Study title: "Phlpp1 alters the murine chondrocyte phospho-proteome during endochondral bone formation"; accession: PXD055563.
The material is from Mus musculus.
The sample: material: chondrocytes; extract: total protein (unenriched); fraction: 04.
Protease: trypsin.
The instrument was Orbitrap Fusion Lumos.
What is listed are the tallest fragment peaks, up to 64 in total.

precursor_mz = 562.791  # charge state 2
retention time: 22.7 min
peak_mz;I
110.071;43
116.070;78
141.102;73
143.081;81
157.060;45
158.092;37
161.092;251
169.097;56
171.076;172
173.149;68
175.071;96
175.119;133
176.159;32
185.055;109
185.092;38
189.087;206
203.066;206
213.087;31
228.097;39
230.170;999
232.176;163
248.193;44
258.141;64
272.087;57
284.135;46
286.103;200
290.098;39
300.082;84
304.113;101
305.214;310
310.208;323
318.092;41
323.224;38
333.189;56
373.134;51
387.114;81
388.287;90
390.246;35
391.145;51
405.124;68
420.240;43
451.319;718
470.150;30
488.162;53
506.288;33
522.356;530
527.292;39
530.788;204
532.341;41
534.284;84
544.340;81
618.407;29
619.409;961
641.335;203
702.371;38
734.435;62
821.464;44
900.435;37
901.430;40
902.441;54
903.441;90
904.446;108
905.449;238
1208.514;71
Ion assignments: 619.409 y3 | 451.319 y1 | 522.356 y2 | 305.214 cleaved tag | 161.092 a2 | 189.087 b2 | 286.103 b3-H2O | 171.076 b2-H2O | 304.113 b3 | 300.082 int DSD-H2O | 405.124 int SDSD | 734.435 y4 | 272.087 int SDS-H2O | 488.162 b5-H2O | 373.134 b4-H2O | 391.145 b4 | 821.464 y5 | 318.092 int DSD | 290.098 int SDS
Likeliest peptide: TSDSDPAK[TMTpro] (99%)
Elemental formula: C40[13C]7H78N10[15N]2O19
Calculated monoisotopic mass: 1123.5682 Da
Share of listed intensity explained: 47%
Measured neutral mass: 1123.567 Da